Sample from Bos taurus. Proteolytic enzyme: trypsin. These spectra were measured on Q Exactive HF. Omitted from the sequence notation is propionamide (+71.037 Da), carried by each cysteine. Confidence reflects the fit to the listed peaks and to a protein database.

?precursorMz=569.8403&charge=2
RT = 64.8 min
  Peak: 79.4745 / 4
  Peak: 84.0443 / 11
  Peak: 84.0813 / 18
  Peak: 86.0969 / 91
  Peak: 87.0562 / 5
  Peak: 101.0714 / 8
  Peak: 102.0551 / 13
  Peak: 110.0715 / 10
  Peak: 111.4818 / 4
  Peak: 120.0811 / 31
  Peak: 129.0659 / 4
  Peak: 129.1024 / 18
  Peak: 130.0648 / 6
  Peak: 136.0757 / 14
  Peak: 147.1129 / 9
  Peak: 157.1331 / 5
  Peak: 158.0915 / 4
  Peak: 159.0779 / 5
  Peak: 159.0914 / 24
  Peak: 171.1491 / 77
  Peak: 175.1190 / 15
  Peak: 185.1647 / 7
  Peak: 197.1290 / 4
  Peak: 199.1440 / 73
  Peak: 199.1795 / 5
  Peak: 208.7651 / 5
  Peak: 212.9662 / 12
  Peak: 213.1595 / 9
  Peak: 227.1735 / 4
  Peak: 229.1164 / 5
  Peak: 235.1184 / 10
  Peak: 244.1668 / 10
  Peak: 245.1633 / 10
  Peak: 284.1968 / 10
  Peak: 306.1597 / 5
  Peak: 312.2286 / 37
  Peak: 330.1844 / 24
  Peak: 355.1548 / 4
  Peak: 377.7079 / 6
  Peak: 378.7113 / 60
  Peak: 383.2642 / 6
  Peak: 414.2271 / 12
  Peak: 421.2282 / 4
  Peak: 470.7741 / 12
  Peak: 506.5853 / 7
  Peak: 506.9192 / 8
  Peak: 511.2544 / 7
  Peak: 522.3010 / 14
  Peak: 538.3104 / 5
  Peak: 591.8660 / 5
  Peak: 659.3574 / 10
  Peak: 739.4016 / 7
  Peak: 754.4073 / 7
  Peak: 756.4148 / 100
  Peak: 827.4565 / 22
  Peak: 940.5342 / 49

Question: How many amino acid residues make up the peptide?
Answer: It has 10 residues.

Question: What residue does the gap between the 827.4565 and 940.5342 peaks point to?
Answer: The residue mass of leucine or isoleucine (L/I) is 113.0841, which matches the gap of 113.0777.

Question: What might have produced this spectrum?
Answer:
* VVLAPHFLSR - 99%

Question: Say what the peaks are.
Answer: 756.4148 -> y6, 86.0969 -> imm L/I, 171.1491 -> a2, 199.1440 -> b2, 378.7113 -> y6^2, 940.5342 -> y8, 312.2286 -> b3, 120.0811 -> imm F, 330.1844 -> y5^2, 827.4565 -> y7, 175.1190 -> y1, 522.3010 -> y4, 470.7741 -> y8^2, 414.2271 -> y7^2, 235.1184 -> internal-PH, 284.1968 -> internal-VLA, 110.0715 -> imm H, 659.3574 -> y5, 213.1595 -> internal-VL, 185.1647 -> internal-VL-CO, 383.2642 -> b4, 158.0915 -> y1-NH3

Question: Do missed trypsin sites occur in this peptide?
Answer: None were missed.

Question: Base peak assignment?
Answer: It is y6 at m/z 756.4148: the last 6 residues (PHFLSR), charge 1+.

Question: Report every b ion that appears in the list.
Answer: b2, b3 and b4.